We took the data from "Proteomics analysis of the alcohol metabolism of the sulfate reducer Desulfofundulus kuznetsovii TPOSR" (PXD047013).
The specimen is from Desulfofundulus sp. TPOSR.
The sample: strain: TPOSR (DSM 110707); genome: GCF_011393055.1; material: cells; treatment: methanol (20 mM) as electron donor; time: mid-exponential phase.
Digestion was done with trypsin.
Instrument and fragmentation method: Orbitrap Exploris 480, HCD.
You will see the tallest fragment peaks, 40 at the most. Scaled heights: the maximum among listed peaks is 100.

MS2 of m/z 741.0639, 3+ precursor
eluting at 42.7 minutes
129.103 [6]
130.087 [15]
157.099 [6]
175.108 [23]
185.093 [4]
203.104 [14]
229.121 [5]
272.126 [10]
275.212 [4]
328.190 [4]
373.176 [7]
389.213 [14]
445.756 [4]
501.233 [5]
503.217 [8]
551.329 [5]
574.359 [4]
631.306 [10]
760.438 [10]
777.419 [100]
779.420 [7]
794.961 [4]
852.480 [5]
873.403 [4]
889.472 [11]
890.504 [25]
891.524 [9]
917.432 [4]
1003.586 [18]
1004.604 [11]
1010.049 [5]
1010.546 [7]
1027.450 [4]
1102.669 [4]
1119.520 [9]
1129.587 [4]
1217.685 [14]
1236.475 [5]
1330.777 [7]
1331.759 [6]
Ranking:
  TTSTQDSGLLDVLIPEFEKK | 90%
Chemical formula: C98H161N23O35
Theoretical neutral mass: 2220.1525 Da
Error: +7.8 ppm
Matched intensity: 76%
Bonds covered: 9 of 19
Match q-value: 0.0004
Protein match: Tungstate transport system substrate-binding protein (SAMN02745219_01144, A0A1M6E8P0)
Location: 51-70
Termini: one end was not made by the enzyme
Peak annotations: y1-H2O (129.103), y1-NH3 (130.087), a2 (175.108), b2-H2O (185.093), b2 (203.104), internal LD (229.121), b3-H2O (272.126), y2 (275.212), internal LDV (328.190), b4-H2O (373.176), y6(2+) (389.213), y7(2+) (445.756), b5-H2O (501.233), internal PEFE (503.217), y4 (551.329), y6 (777.419), b9-H2O (873.403), y7 (890.504), y8 (1003.586), y18(2+) (1010.049), y18(2+) isotope (1010.546), y9 (1102.669), b11 (1119.520), y10 (1217.685), y11 (1330.777)